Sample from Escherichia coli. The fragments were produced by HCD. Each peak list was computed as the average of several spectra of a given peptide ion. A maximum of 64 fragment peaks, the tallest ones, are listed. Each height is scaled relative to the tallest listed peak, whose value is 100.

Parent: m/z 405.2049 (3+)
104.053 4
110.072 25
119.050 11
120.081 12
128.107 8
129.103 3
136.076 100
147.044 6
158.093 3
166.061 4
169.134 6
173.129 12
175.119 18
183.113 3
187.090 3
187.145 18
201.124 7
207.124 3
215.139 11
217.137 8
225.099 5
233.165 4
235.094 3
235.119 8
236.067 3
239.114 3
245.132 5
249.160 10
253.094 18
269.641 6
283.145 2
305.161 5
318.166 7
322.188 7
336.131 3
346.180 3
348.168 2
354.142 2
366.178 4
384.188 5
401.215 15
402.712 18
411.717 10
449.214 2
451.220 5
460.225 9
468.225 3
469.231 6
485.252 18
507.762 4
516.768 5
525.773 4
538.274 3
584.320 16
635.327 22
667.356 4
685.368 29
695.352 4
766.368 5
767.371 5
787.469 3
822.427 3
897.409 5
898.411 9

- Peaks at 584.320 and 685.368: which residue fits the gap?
  A difference of 101.048 is observed; it matches threonine (T), residue mass 101.048.

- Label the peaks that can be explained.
  110.072 is imm. H; 120.081 is imm. F; 136.076 is imm. Y; 158.093 is y1-NH3; 173.129 is int(TV-CO); 175.119 is y1; 183.113 is int(TV-H2O); 201.124 is int(TV); 225.099 is int(DH-CO); 239.114 is int(HT); 249.160 is a2; 253.094 is int(DH); 305.161 is y2-NH3; 322.188 is y2; 336.131 is int(DHT-H2O); 354.142 is int(DHT); 366.178 is int(LDH); 402.712 is y6-H2O^2; 411.717 is y6^2; 460.225 is y7-H2O^2; 468.225 is y3-NH3; 469.231 is y7^2; 485.252 is y3; 516.768 is y8-H2O^2; 525.773 is y8^2; 584.320 is y4; 667.356 is y5-H2O; 685.368 is y5; 822.427 is y6

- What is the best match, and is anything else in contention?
  YLDHTVYFR (0.99)

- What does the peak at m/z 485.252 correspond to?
  Ion y3 is the peak at m/z 485.252: the last 3 residues (YFR), charge 1+.

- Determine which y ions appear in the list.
  y1, y2, y3, y4, y5, y6, y7 and y8.

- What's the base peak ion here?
  Peak m/z 136.076 -> imm. Y: the immonium ion of tyrosine.